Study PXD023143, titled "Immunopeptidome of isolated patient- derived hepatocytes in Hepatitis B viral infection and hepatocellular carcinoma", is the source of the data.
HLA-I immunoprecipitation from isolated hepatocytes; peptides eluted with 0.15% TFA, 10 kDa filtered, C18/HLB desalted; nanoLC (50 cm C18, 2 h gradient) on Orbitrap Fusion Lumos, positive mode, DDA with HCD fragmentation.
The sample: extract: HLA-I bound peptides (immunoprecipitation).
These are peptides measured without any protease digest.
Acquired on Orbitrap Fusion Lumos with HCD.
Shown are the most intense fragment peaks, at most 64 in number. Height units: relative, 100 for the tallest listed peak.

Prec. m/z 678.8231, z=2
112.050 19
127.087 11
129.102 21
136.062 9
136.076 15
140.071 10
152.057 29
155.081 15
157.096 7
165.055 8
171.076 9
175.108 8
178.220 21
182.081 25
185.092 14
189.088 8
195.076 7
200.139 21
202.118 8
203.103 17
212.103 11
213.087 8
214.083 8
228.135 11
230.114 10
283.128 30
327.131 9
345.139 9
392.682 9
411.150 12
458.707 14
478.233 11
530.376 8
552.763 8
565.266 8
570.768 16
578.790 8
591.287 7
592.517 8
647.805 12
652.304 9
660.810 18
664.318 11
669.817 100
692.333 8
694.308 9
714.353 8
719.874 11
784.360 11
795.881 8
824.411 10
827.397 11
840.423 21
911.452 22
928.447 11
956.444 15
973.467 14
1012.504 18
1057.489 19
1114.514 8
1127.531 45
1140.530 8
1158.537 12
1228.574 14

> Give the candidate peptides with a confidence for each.
QTDTAQRATTTY [99%]

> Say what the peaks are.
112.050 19 unassigned
127.087 11 unassigned
129.102 21 unassigned
136.062 9 unassigned
136.076 15 immonium Y
140.071 10 unassigned
152.057 29 unassigned
155.081 15 unassigned
157.096 7 unassigned
165.055 8 unassigned
171.076 9 unassigned
175.108 8 TT-CO internal
178.220 21 unassigned
182.081 25 y1
185.092 14 TT-H2O internal
189.088 8 unassigned
195.076 7 unassigned
200.139 21 unassigned
202.118 8 a2
203.103 17 TT internal
212.103 11 b2-H2O
213.087 8 b2-NH3
214.083 8 unassigned
228.135 11 unassigned
230.114 10 b2
283.128 30 y2
327.131 9 b3-H2O
345.139 9 b3
392.682 9 b7-NH3^2+
411.150 12 unassigned
458.707 14 unassigned
478.233 11 b9-H2O^2+
530.376 8 unassigned
552.763 8 unassigned
565.266 8 unassigned
570.768 16 unassigned
578.790 8 unassigned
591.287 7 unassigned
592.517 8 unassigned
647.805 12 unassigned
652.304 9 unassigned
660.810 18 unassigned
664.318 11 unassigned
669.817 100 prec-H2O^2+
692.333 8 unassigned
694.308 9 unassigned
714.353 8 unassigned
719.874 11 unassigned
784.360 11 b7-NH3
795.881 8 unassigned
824.411 10 unassigned
827.397 11 unassigned
840.423 21 y7
911.452 22 y8
928.447 11 unassigned
956.444 15 b9-NH3
973.467 14 b9
1012.504 18 y9
1057.489 19 b10-NH3
1114.514 8 unassigned
1127.531 45 y10
1140.530 8 unassigned
1158.537 12 b11-NH3
1228.574 14 y11

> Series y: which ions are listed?
y1, y2, y7, y8, y9, y10 and y11.

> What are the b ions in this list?
b2, b3 and b9.

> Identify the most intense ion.
m/z 669.817, ion prec-H2O^2+, the whole peptide after loss of water.

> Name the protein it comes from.
Mis18-binding protein 1 (MIS18BP1, Q6P0N0), residues 513 to 524.